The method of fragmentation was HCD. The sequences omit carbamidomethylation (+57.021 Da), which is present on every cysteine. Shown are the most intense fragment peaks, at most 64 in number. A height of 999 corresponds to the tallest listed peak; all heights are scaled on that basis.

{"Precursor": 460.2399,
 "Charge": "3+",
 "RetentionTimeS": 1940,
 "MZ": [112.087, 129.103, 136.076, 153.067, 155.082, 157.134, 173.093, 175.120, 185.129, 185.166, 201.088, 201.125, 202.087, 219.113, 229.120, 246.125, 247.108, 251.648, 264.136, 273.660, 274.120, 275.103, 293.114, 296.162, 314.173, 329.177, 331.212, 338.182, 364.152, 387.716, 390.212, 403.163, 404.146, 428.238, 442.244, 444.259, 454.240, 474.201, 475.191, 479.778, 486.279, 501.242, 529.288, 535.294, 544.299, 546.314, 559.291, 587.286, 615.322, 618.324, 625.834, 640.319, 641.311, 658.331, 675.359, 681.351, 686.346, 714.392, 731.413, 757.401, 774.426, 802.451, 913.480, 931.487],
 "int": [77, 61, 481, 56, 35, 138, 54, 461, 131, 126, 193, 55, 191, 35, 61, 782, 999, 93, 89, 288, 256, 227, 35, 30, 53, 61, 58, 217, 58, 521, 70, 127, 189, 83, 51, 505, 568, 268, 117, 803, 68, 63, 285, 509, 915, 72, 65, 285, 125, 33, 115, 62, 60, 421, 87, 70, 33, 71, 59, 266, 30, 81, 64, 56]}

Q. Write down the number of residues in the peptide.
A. Number of residues: 11.

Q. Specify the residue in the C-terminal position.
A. It is arginine (R).

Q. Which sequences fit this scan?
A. QYEALVETNRR - high, 90%

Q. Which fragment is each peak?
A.
m/z 175.120: y1 +R
m/z 546.314: y4 +TNR
m/z 273.660: y4^2+
m/z 675.359: y5 +E
m/z 338.182: y5^2+
m/z 774.426: y6 +V
m/z 387.716: y6^2+
m/z 444.259: y7^2+ +L
m/z 479.778: y8^2+ +A
m/z 544.299: y9^2+ +E
m/z 625.834: y10^2+ +Y
m/z 428.238: y3-NH3
m/z 529.288: y4-NH3
m/z 658.331: y5-NH3
m/z 329.177: y5-H2O^2+
m/z 757.401: y6-NH3
m/z 535.294: y9-H2O^2+
m/z 274.120: b2-H2O
m/z 275.103: b2-NH3
m/z 403.163: b3-H2O
m/z 404.146: b3-NH3
m/z 474.201: b4-H2O
m/z 587.286: b5-H2O
m/z 264.136: a2
m/z 454.240: parent-H2O^3+
m/z 157.134: internal AL-CO
m/z 173.093: internal EA-CO
m/z 185.129: internal AL
m/z 201.088: internal EA
m/z 201.125: internal VE-CO
m/z 229.120: internal VE
m/z 293.114: internal YE
m/z 296.162: internal EAL-H2O
m/z 314.173: internal EAL
m/z 364.152: internal YEA
m/z 501.242: internal ETNR
m/z 112.087: imm R-NH3
m/z 136.076: imm Y